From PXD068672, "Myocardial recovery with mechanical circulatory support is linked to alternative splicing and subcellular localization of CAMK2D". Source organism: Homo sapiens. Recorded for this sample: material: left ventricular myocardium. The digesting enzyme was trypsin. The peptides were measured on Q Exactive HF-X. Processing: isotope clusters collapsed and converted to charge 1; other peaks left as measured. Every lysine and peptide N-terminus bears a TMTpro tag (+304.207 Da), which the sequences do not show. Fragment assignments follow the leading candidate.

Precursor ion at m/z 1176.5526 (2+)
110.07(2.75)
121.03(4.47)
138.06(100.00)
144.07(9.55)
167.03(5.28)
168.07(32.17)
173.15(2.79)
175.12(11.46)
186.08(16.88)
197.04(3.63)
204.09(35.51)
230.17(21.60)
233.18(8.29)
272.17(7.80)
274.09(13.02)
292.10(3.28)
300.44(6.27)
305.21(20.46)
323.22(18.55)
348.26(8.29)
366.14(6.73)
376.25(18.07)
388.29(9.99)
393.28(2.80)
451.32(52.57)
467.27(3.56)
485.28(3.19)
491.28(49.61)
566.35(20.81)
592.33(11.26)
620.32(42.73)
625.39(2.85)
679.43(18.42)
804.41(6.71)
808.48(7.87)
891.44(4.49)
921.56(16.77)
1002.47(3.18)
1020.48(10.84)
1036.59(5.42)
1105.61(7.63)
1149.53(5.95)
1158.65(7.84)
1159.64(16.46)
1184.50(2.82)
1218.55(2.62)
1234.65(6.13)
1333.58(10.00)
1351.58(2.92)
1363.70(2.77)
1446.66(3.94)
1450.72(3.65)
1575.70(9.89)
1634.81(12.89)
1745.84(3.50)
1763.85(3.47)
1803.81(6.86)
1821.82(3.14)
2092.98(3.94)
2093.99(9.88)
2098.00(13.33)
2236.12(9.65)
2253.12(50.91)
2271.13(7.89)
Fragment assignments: 305.21 (intact tag); 348.26 (a1); 376.25 (b1); 451.32 (y1); 491.28 (b2); 566.35 (y2); 592.33 (a3); 620.32 (b3); 679.43 (y3); 804.41 (b5); 808.48 (y4); 891.44 (b6); 921.56 (y5); 1002.47 (b7-H2O); 1020.48 (b7); 1036.59 (y6); 1105.61 (y7-H3PO4); 1149.53 (b8); 1218.55 (b9-H3PO4); 1234.65 (y8-H3PO4); 1333.58 (b10-H3PO4); 1363.70 (y9-H3PO4); 1446.66 (b11-H3PO4); 1450.72 (y10-H3PO4); 1575.70 (b12-H3PO4); 1634.81 (y12-H3PO4); 1763.85 (y13-H3PO4); 1803.81 (b14-H3PO4)
Peptide call: ADEPSSEES[Phospho]DLEIDK
Est. probability: 99%
Not ruled out: none
Modifications: phosphorylation on S9; Chemical formula: C83[13C]14H157N18[15N]4O42P; Explained intensity: 45%; Bonds covered: 13 of 14; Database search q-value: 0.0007; Neutral mass: 2351.091 Da; Order not shown by the fragments: P4-S5